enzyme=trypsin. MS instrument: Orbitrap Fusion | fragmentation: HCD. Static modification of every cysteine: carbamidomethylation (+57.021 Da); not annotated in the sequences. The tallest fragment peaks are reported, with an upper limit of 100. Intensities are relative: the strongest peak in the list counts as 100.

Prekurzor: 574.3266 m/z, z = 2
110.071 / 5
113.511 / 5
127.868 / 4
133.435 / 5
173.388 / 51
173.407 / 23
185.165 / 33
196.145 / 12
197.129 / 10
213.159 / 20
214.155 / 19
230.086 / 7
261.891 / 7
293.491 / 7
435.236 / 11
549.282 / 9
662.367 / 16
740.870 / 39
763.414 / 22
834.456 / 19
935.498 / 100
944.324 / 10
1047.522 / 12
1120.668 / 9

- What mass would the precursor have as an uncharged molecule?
  1146.639 Da, which is the difference m/z − 1.00728 multiplied by 2.

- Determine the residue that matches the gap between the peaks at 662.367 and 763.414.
  Gap: 101.047 | Match: threonine (T) | Residue mass: 101.048

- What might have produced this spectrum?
  IVTATINPYR (very strong)

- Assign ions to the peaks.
  y3 435.236
y4 549.282
y5 662.367
y6 763.414
y7 834.456
y8 935.498
b2 213.159
a2 185.165